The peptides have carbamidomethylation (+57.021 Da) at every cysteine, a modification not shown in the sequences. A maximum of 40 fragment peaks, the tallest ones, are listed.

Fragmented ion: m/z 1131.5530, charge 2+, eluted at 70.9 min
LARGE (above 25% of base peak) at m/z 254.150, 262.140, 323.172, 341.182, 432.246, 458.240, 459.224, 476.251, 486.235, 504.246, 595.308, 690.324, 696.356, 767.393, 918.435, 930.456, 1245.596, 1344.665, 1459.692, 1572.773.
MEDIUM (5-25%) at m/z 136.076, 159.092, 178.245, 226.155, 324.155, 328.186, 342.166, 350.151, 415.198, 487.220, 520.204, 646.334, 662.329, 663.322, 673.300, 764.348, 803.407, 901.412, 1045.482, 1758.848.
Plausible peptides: {"[Delta:H(2)C(2)]-LNSYWLDVLSDYATYGIDK": "90%"}
Monoisotopic mass: 2261.0892 Da | Precursor mass error: +1.0 ppm | Intensity explained: 89% | Backbone bonds with an ion: 14 of 18 | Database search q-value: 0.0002
Annotation:
262.140: y2+
432.246: y4+
595.308: y5+
696.356: y6+
767.393: y7+
930.456: y8+
1045.482: y9+
1245.596: y11+
1344.665: y12+
1459.692: y13+
1572.773: y14+
1758.848: y15+
254.150: b2+
341.182: b3+
504.246: b4+
690.324: b5+
803.407: b6+
918.435: b7+
323.172: b3-H2O+
324.155: b3-NH3+
486.235: b4-H2O+
487.220: b4-NH3+
673.300: b5-NH3+
901.412: b7-NH3+
226.155: a2+
476.251: a4+
662.329: a5+
328.186: LDV internal
350.151: YW internal
415.198: WLD internal
136.076: Imm-Y
159.092: Imm-W

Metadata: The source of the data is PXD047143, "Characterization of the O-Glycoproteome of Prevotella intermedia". The analysed material came from Prevotella intermedia ATCC 25611 = DSM 20706. Recorded for this sample: strain: ATCC 25611. The proteins were cleaved with trypsin. Measured on Orbitrap Fusion Lumos.